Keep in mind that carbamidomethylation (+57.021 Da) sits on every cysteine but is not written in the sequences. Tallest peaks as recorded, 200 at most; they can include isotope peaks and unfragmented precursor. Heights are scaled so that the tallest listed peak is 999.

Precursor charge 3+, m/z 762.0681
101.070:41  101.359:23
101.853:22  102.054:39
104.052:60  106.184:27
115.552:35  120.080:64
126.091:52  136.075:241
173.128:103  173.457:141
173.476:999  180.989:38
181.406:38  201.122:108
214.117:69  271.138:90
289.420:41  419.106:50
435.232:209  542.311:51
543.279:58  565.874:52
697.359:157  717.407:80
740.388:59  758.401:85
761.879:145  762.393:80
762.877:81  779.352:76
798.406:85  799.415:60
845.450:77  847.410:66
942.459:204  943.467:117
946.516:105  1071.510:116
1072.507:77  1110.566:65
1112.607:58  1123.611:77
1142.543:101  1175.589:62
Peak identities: 102.054 is imm E; 136.075 is imm Y; 173.128 is a(2); 201.122 is b(2); 271.138 is int. GNV; 435.232 is y(3); 697.359 is y(5); 740.388 is b(8)-18; 758.401 is b(8); 798.406 is y(6); 799.415 is y(6) iso1; 942.459 is y(8); 943.467 is y(8) iso1; 1071.510 is y(9); 1072.507 is y(9) iso1; 1142.543 is y(10)
ID: SLSSLGNVISALAEGSTYVPYR
Chance of being right: 90%
Next best: -
Precursor error: +3.4 ppm
Bonds covered: 8 of 21
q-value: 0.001
Protein match: Kinesin-1 heavy chain (ROHU_037128, A0A498M763)
Order not fixed by the main ion series: S1-L2, S3-V8, I9-L12, G15-S16, Y18-V19, P20-R22

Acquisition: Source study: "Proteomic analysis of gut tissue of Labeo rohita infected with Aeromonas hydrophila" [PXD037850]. The sample was obtained from Labeo rohita. Conditions of this sample: material: intestine tissue; treatment: vehicle (PBS injection); time: 48 hours post infection. The proteins underwent trypsin digestion. How were the spectra acquired? On Orbitrap Fusion, using HCD.